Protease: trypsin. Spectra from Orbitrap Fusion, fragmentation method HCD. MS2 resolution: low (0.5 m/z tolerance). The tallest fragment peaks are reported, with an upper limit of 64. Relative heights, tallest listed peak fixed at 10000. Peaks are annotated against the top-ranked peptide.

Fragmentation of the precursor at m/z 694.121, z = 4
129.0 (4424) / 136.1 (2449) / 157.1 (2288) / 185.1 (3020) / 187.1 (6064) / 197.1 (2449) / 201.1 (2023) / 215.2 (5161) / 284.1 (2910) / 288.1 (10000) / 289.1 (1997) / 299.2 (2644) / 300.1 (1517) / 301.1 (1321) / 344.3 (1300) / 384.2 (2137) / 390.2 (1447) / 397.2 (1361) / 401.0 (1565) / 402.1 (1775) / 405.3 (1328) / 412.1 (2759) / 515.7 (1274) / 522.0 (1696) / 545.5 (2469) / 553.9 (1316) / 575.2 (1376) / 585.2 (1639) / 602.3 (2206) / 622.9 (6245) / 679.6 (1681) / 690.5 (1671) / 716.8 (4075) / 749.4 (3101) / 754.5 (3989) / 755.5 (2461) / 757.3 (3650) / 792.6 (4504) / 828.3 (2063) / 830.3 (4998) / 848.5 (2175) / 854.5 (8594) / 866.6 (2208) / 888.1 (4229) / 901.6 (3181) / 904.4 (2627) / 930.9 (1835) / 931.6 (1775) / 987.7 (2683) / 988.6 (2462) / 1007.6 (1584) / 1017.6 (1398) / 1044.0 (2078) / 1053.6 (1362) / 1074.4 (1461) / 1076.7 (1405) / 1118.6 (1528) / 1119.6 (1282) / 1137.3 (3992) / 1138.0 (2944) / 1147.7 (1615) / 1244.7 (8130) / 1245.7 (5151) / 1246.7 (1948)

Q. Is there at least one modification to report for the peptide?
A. No, there is none to report.

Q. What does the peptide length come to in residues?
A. 25 residues in total.

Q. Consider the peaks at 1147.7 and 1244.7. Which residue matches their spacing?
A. The observed gap, 97.0, agrees with the residue mass of proline (P), 97.1.

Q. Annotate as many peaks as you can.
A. {"390.2": "y3", "602.3": "y5", "749.4": "y6", "848.5": "y7", "1076.7": "y9", "1147.7": "y10", "1244.7": "y11", "622.9": "y11²⁺", "679.6": "y12²⁺", "215.2": "b2", "1118.6": "b10", "129.0": "y1-H2O", "197.1": "b2-H2O", "187.1": "a2", "1119.6": "b10 M+1", "1245.7": "y11 M+1"}

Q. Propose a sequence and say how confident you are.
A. ITFPKEGDETPSNIPADIVFVLKDK
Confidence: 0.99
Not ruled out: none close

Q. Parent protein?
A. J domain-containing protein (XELAEV_18018953mg, A0A974DFX5), residues 225 to 249.

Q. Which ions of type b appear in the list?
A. b2 and b10.

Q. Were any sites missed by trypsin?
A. Missed sites: 2, after K5 and K23.

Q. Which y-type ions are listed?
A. y3, y5, y6, y7, y9, y10, y11 and y12.